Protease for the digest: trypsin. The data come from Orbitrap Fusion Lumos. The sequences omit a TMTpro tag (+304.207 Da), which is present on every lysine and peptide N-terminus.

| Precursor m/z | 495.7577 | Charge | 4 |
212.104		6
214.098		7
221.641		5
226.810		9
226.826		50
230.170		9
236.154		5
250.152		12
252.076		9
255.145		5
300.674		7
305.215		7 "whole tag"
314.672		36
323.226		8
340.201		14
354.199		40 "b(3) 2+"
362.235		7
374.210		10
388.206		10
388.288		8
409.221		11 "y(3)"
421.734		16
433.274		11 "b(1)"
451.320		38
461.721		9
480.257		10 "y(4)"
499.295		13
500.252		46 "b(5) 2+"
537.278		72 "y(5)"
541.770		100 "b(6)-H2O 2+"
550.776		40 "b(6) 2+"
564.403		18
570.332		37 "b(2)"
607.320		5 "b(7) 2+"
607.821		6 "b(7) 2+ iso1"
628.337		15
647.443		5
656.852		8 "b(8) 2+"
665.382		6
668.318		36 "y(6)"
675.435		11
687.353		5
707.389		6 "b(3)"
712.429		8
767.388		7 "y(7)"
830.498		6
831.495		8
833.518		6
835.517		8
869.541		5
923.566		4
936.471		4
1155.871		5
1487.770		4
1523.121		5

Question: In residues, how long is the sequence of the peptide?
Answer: 14 residues.

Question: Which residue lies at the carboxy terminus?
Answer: The residue is arginine (R).

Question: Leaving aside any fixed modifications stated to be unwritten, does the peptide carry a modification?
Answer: None to report.

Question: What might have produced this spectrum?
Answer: QHHYETIVMGASFR (99%)

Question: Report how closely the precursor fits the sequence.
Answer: The m/z should be 495.7575 in theory, so the error is +0.4 ppm.

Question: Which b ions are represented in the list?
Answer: b1, b2, b3, b5, b6, b7 and b8.